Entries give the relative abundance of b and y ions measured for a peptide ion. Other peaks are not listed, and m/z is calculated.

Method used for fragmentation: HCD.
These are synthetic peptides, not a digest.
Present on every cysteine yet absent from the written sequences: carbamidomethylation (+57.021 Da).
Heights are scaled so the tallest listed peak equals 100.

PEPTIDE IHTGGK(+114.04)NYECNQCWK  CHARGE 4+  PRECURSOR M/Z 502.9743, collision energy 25
[147.113,34.0] = y1
[247.115,5.0] = y3(2+)
[251.150,35.0] = b2
[333.192,24.0] = y2
[352.198,8.0] = b3
[354.693,20.0] = b6(2+)
[372.181,5.0] = b9(3+)
[411.714,24.0] = b7(2+)
[448.181,6.0] = y6(2+)
[466.241,15.0] = b5
[493.223,100.0] = y3
[557.767,34.0] = b9(2+)
[621.281,29.0] = y4
[637.783,12.0] = b10(2+)
[694.804,10.0] = b11(2+)
[708.379,8.0] = b6
[735.324,55.0] = y5
[758.833,7.0] = b12(2+)
[838.849,7.0] = b13(2+)
[895.355,15.0] = y6

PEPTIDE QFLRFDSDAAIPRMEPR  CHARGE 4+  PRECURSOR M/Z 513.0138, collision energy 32
[175.119,12.0] = y1
[272.172,100.0] = y2
[276.134,2.0] = b2
[300.169,2.0] = y7(3+)
[346.698,2.0] = b5(2+)
[393.208,25.0] = y6(2+)
[447.727,1.0] = b7(2+)
[449.750,17.0] = y7(2+)
[485.269,51.0] = y8(2+)
[520.787,73.0] = y9(2+)
[532.255,7.0] = y4
[554.279,28.0] = y14(3+)
[578.301,42.0] = y10(2+)
[591.974,50.0] = y15(3+)
[621.817,44.0] = y11(2+)
[640.996,20.0] = y16(3+)
[679.330,11.0] = y12(2+)
[692.388,1.0] = b5
[752.864,9.0] = y13(2+)
[785.409,1.0] = y6

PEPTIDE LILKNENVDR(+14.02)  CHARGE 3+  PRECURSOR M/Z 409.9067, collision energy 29
[189.135,26.0] = y1
[227.175,13.0] = b2
[304.162,14.0] = y2
[356.224,4.0] = b6(2+)
[403.230,11.0] = y3
[444.730,56.0] = y7(2+)
[501.272,47.0] = y8(2+)
[517.273,21.0] = y4
[557.814,15.0] = y9(2+)
[646.315,20.0] = y5
[711.440,1.0] = b6
[760.358,100.0] = y6
[888.453,13.0] = y7

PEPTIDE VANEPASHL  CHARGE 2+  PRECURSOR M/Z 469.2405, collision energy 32
[132.102,5.0] = y1
[171.113,28.0] = b2
[262.645,7.0] = y5(2+)
[269.161,34.0] = y2
[285.156,14.0] = b3
[356.193,21.0] = y3
[414.198,4.0] = b4
[427.230,11.0] = y4
[524.283,100.0] = y5
[653.325,6.0] = y6
[767.368,24.0] = y7
[838.405,24.0] = y8

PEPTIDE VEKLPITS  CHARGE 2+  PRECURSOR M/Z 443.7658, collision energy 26
[106.050,42.0] = y1
[207.098,100.0] = y2
[229.118,36.0] = b2
[284.179,14.0] = b5(2+)
[340.721,5.0] = b6(2+)
[357.213,7.0] = b3
[391.245,28.0] = b7(2+)
[417.234,35.0] = y4
[470.297,31.0] = b4
[530.318,10.0] = y5
[567.350,26.0] = b5
[658.413,63.0] = y6
[680.434,74.0] = b6
[787.456,48.0] = y7

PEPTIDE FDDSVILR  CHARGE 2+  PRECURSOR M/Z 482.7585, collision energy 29
[175.119,16.0] = y1
[263.103,29.0] = b2
[288.203,10.0] = y2
[378.130,11.0] = b3
[401.287,28.0] = y3
[465.162,3.0] = b4
[500.355,21.0] = y4
[587.388,42.0] = y5
[702.414,100.0] = y6
[817.441,81.0] = y7

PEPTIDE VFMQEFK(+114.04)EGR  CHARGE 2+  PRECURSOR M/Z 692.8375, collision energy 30
[175.119,12.0] = y1
[232.140,25.0] = y2
[247.144,85.0] = b2
[361.183,25.0] = y3
[378.185,7.0] = b3
[504.249,15.0] = y7(2+)
[506.243,4.0] = b4
[512.750,2.0] = b7(2+)
[569.769,37.0] = y8(2+)
[603.321,34.0] = y4
[635.286,6.0] = b5
[643.303,15.0] = y9(2+)
[750.389,75.0] = y5
[879.432,98.0] = y6
[1007.490,92.0] = y7
[1024.492,5.0] = b7
[1138.531,100.0] = y8
[1285.599,9.0] = y9

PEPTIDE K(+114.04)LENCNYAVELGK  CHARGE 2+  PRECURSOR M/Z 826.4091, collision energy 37
[147.113,31.0] = y1
[204.134,100.0] = y2
[317.218,64.0] = y3
[356.229,20.0] = b2
[446.261,52.0] = y4
[485.272,30.0] = b3
[545.329,26.0] = y5
[599.315,8.0] = b4
[616.366,30.0] = y6
[759.345,13.0] = b5
[779.430,10.0] = y7
[873.388,11.0] = b6
[893.473,11.0] = y8
[1107.489,13.0] = b8
[1167.546,8.0] = y10
[1296.589,10.0] = y11

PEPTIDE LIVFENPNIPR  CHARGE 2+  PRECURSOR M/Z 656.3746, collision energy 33
[175.119,4.0] = y1
[227.175,100.0] = b2
[272.172,40.0] = y2
[298.679,3.0] = y5(2+)
[326.244,20.0] = b3
[355.701,2.0] = y6(2+)
[385.256,4.0] = y3
[473.312,2.0] = b4
[493.756,2.0] = y8(2+)
[499.299,4.0] = y4
[543.291,1.0] = y9(2+)
[596.352,65.0] = y5
[602.355,1.0] = b5
[710.394,58.0] = y6
[839.437,59.0] = y7
[986.505,99.0] = y8
[1085.574,95.0] = y9
[1198.658,3.0] = y10

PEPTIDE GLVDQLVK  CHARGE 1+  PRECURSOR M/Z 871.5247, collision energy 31
[147.113,37.0] = y1
[171.113,22.0] = b2
[246.181,36.0] = y2
[270.181,48.0] = b3
[359.265,37.0] = y3
[385.208,50.0] = b4
[487.324,58.0] = y4
[513.267,54.0] = b5
[602.351,50.0] = y5
[626.351,100.0] = b6

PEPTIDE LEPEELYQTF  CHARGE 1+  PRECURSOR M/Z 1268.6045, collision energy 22
[395.193,3.0] = y3
[469.229,14.0] = b4
[558.256,7.0] = y4
[598.272,10.0] = b5
[671.340,7.0] = y5
[711.356,45.0] = b6
[800.383,5.0] = y6
[874.419,67.0] = b7
[1002.478,70.0] = b8
[1026.478,100.0] = y8
[1103.526,52.0] = b9
[1155.520,1.0] = y9

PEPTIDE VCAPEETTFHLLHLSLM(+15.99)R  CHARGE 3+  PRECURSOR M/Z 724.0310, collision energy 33
[175.119,11.0] = y1
[260.106,82.0] = b2
[322.154,2.0] = y2
[331.143,28.0] = b3
[386.710,5.0] = y6(2+)
[435.238,2.0] = y3
[499.794,2.0] = y8(2+)
[522.270,13.0] = y4
[568.324,6.0] = y9(2+)
[635.354,11.0] = y5
[641.858,4.0] = y10(2+)
[692.382,5.0] = y11(2+)
[742.906,14.0] = y12(2+)
[772.413,20.0] = y6
[807.427,20.0] = y13(2+)
[871.948,17.0] = y14(2+)
[885.497,16.0] = y7
[920.475,100.0] = y15(2+)
[955.993,46.0] = y16(2+)
[998.582,10.0] = y8
[1036.009,6.0] = y17(2+)
[1135.641,9.0] = y9
[1282.709,4.0] = y10
[1383.757,2.0] = y11

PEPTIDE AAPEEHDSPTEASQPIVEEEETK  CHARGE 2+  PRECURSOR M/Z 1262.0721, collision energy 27
[248.160,14.7] = y2
[377.203,11.8] = y3
[506.246,11.8] = y4
[635.288,52.9] = y5
[750.305,55.9] = b7
[764.331,55.9] = y6
[837.337,38.2] = b8
[863.399,44.1] = y7
[1013.466,26.5] = y18(2+)
[1073.536,100.0] = y9
[1164.480,35.3] = b11
[1191.035,20.6] = y21(2+)
[1235.517,26.5] = b12
[1288.627,14.7] = y11
[1359.664,11.8] = y12
[1450.608,41.2] = b14
[1686.807,11.8] = y15